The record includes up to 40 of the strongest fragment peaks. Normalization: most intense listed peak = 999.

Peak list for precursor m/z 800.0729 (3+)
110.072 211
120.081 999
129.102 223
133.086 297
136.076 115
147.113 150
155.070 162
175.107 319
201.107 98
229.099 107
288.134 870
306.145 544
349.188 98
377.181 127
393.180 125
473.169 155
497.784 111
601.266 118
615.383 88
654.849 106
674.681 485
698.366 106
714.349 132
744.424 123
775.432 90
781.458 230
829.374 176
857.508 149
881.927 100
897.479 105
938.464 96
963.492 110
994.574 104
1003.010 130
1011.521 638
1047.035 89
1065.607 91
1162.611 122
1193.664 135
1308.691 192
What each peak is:
- 120.081: Imm-F
- 288.134: b3-H2O
- 1011.521: y17++
- 306.145: b3
- 129.102: y1-H2O
- 110.072: Imm-H
- 1308.691: y11
- 473.169: int. PMED
- 147.113: y1
- 857.508: y7
- 1193.664: y10
- 714.349: int. PMEDKL
- 1003.010: y17-NH3++
- 377.181: b4
- 744.424: y6
- 601.266: int. PMEDK
- 497.784: y8++
- 229.099: int. PM
- 698.366: y18+++
- 654.849: y11++
- 897.479: y15++
- 994.574: y8
- 201.107: int. PM-CO
- 349.188: a4
- 1065.607: y9
- 775.432: y13++
- 1047.035: y18++
- 615.383: y5
Candidate sequences:
1. ASFAPMEDKLN(deam)QAHLEVQQLK (95%)
Mods: deamidation on N11
Formula: C105H168N28O34S
Monoisotopic mass: 2397.1998 Da
Error: -1.2 ppm
Explained intensity: 72%
Protein match: Outer dense fiber protein 2 (ODF2, Q5BJF6)
Species: Homo sapiens
Neutral mass: 2397.197 Da
Order not shown by the fragments: A1-F3, P5-M6, E7-D8, K9-L10, V17-L20

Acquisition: Biological source: Homo sapiens. Recorded for this sample: material: ejaculated spermatozoa. Protease: trypsin. Precursors were fragmented using HCD.